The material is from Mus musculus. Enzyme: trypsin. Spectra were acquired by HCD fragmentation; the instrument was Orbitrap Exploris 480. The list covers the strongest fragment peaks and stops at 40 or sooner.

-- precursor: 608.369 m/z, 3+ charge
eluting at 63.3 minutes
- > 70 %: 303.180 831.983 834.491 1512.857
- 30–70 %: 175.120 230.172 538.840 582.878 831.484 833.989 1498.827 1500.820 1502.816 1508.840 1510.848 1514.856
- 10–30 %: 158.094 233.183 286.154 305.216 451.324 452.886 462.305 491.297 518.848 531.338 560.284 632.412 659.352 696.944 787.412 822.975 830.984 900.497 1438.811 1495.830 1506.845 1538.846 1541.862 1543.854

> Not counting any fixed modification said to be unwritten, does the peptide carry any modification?
Yes. Modification(s): a TMTpro tag on the N-terminus and a TMTpro tag on K2.

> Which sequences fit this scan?
(tmtpro)-WK(tmtpro)LQVQEQR (0.99)

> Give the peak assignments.
y1-NH3 at 158.094; y1 at 175.120; y2-NH3 at 286.154; y2 at 303.180; cleaved tag at 305.216; b2²⁺ at 462.305; b1 at 491.297; b3²⁺ at 518.848; y4 at 560.284; b4²⁺ at 582.878; b5²⁺ at 632.412; y5 at 659.352; y6 at 787.412; y7 at 900.497